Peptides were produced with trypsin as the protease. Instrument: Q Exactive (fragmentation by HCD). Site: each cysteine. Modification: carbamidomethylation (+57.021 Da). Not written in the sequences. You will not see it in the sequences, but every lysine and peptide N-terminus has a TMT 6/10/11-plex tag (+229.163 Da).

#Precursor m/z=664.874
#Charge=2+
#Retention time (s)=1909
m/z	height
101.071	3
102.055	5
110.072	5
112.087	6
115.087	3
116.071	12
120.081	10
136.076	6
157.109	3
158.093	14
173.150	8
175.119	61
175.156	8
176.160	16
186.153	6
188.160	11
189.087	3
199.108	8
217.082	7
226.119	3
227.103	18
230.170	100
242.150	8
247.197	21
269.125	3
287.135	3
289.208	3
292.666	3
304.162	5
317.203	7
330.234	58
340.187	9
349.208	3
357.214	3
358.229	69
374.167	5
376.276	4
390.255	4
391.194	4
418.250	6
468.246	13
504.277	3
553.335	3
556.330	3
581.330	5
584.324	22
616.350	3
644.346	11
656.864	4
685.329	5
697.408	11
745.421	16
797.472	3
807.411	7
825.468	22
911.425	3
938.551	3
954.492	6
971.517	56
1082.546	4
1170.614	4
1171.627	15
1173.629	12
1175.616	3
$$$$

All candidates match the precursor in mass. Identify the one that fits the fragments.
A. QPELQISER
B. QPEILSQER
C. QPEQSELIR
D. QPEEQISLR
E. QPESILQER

Select A (QPELQISER).

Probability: 99%
Ion assignments: imm Q (101.071); imm E (102.055); imm R-NH3 (112.087); y1-H2O (157.109); y1-NH3 (158.093); y1 (175.119); SE-CO internal (189.087); PE-CO internal (199.108); SE internal (217.082); PE internal (227.103); tag ion (230.170); LQ internal (242.150); y2-NH3 (287.135); y2 (304.162); a1 (330.234); PEL internal (340.187); b1 (358.229); y3-NH3 (374.167); y3 (391.194); PELQ internal (468.246); y4 (504.277); a3 (556.330); PELQI internal (581.330); b3 (584.324); b4 (697.408); y6 (745.421); a5 (797.472); b5 (825.468); b6 (938.551); y8-NH3 (954.492); y8 (971.517)